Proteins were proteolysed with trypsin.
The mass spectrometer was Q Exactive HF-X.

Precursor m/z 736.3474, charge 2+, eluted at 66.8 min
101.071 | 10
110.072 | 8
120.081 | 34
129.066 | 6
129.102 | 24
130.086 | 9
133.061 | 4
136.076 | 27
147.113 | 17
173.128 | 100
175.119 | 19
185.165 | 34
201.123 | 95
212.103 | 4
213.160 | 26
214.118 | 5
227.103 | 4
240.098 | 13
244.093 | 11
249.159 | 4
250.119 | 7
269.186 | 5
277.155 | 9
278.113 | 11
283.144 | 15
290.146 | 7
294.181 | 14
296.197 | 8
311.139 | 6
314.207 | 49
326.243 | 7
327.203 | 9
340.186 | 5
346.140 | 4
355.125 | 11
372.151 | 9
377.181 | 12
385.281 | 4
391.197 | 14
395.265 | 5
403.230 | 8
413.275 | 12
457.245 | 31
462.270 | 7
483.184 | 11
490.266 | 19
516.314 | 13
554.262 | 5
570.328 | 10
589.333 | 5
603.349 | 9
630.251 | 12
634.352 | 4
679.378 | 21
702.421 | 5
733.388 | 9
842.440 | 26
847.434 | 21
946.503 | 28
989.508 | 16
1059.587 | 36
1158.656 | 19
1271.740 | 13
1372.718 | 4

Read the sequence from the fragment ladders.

Precursor record: m/z 736.3474 | charge 2+ | neutral mass 1470.680 Da.

Beginning at water plus a proton (19.018), read the y ions from the C-terminus:
y1 175.119: +156.101 = R
y2 290.146: +115.027 = D
y3 403.230: +113.084 = L/I
y4 516.314: +113.084 = L/I
y5 679.378: +163.064 = Y
y6 842.440: +163.062 = Y
y7 989.508: +147.068 = F
Taking the last y ion from MH+ leaves 482.18 = a gap, not read here

We read the b series from the N-terminus, starting from a proton (1.007):
b ion 240.098: +239.091 = a gap, not read here
b ion 355.125: +115.027 = D
b ion 483.184: +128.059 = Q
b ion 630.251: +147.067 = F

Putting the steps together: [239.091 Da]DQFYYLLDR. This is not a full sequence. Read L as L or I.

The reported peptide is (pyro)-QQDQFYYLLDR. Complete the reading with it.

(pyro)-QQ weighs 239.091, for the gap of 239.091.
Peptide mass: 1470.678 Da (calculated).

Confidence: confident, 99%
Labelled peaks: 175.12 y1; 290.15 y2; 403.23 y3; 516.31 y4; 679.38 y5; 842.44 y6; 989.51 y7; 240.10 b2; 355.13 b3; 483.18 b4; 630.25 b5; 212.10 a2; 372.15 QDQ internal; 101.07 imm(Q); 120.08 imm(F); 136.08 imm(Y)
Likely co-fragmented peptide: TVLVLVNYIYFK, charge 2, m/z 736.43; its peaks: 147.11 y1; 201.12 b2; 294.18 y2; 314.21 b3; 413.28 b4; 457.25 y3; 570.33 y4; 733.39 y5; 847.43 y6; 946.50 y7; 1059.59 y8; 1158.66 y9; 1271.74 y10